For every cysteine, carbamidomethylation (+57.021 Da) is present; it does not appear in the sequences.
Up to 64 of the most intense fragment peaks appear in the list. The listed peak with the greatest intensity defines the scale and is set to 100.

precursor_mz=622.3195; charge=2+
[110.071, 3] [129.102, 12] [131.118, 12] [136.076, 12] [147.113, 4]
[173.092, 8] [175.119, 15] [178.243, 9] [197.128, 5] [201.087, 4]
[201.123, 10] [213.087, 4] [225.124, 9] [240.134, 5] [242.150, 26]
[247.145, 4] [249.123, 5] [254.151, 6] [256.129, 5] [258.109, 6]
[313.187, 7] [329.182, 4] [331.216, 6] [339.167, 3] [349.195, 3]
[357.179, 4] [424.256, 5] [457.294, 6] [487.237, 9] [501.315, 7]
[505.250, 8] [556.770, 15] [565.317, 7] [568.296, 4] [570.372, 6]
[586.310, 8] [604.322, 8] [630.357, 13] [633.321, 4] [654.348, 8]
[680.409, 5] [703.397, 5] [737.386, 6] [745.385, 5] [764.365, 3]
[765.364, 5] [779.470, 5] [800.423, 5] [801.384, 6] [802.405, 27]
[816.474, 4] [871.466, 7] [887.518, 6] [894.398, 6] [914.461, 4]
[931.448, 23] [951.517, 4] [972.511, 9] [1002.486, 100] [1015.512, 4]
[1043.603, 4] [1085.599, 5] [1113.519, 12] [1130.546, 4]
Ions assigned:
175.119  y1
501.315  y5
630.357  y6
745.385  y7
802.405  y8
931.448  y9
1002.486  y10
1130.546  y11
242.150  b2
313.187  b3
1113.519  y11-NH3
556.770  y11-H2O 2+
225.124  b2-NH3
173.092  internal-AE-CO
201.087  internal-AE
258.109  internal-AEG
357.179  internal-EAVG
Shortlist: {"IQAEGDEAVGVR": "firm"}
Monoisotopic mass: 1242.6204 Da
Cleavages seen: 8 of 11
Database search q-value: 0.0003
Neutral mass: 1242.624 Da
Order not fixed by the main ion series: A8-V11
Further peaks fit a co-eluting peptide: KQPGVVAVLTADDIPGKR, 3+, precursor 622.03. Ions: y5 570.372, b7 680.409, y7 800.423, y8 871.466, y9 972.511, y10 1085.599

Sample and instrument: organism=Moorella thermoacetica ATCC 39073. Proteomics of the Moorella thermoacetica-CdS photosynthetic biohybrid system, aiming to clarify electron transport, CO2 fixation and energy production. Recorded for this sample: strain: ATCC 39073. Proteins were cut into peptides with trypsin. Mass spectrometer Orbitrap Fusion Lumos, fragmentation HCD.